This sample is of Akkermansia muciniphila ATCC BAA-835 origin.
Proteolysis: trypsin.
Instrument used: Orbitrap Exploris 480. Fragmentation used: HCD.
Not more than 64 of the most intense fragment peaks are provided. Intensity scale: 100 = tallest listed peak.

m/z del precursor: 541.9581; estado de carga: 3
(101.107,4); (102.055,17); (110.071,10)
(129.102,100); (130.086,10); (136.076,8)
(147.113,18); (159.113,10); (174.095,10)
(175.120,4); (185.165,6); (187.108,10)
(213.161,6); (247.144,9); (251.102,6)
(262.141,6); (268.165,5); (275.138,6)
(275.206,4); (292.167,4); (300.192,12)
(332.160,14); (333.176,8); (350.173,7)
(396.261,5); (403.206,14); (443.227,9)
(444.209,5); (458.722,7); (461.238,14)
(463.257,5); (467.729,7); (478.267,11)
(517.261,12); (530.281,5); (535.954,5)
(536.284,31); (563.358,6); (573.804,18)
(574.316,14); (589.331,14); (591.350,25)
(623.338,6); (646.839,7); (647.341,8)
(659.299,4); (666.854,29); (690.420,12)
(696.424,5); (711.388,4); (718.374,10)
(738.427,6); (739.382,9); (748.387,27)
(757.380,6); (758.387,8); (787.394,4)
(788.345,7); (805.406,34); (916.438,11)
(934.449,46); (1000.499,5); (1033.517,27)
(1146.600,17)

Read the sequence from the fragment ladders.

The precursor at m/z 541.9581 with charge 3+ has a neutral mass of 1622.852 Da.

The y ladder begins at 19.018 (water plus a proton) and is read from the C-terminus:
y1 147.113: +128.095 = K
y2 262.141: +115.028 = D
y3 333.176: +71.035 = A
y4 461.238: +128.062 = Q
y5 589.331: +128.093 = K
y6 718.374: +129.043 = E
y7 805.406: +87.032 = S
y8 934.449: +129.043 = E
y9 1033.517: +99.068 = V
y10 1146.600: +113.083 = L/I
Step from the last y ion to MH+: 477.26 = a stretch that the mass alone does not identify

Stepping through the b ions from the N-terminus, beginning from a proton (1.007):
b2 292.167: +291.160 = a mass that would fit K + Y
b4 478.267: +186.100 = a mass that would fit S + V
b5 591.350: +113.083 = L/I
b6 690.420: +99.070 = V

Putting the steps together: [291.160 Da][186.100 Da]LVESEKQADK. This is not a full sequence. Read L as L or I.

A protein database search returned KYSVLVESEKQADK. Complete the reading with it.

- KY: calculated 291.158, observed 291.160
- SV: calculated 186.100, observed 186.100
Total: 1622.852 Da calculated, 1622.852 Da from the precursor.

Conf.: near certain
Fragment annotation: a1 101.107, Imm-E 102.055, y1-18 129.102, y1-17 130.086, Imm-Y 136.076, y1 147.113, SV-28 internal 159.113, VL-28 internal 185.165, SV internal 187.108, VL internal 213.161, YS internal 251.102, y2 262.141, b2-17 275.138, b2 292.167, SVL internal 300.192, YSV-18 internal 332.160, y3 333.176, YSV internal 350.173, y7^2 403.206, y4-18 443.227, y4-17 444.209, y8-18^2 458.722, y4 461.238, YSVL internal 463.257, y8^2 467.729, b4 478.267, y9^2 517.261, prec-18^3 535.954, prec-17^3 536.284, a5 563.358, y10^2 573.804, y5 589.331, b5 591.350, y11^2 623.338, y12^2 666.854, b6 690.420, y6 718.374, b13^2 739.382, y13^2 748.387, y7-18 787.394, y7 805.406, y8-18 916.438, y8 934.449, y9 1033.517, y10 1146.600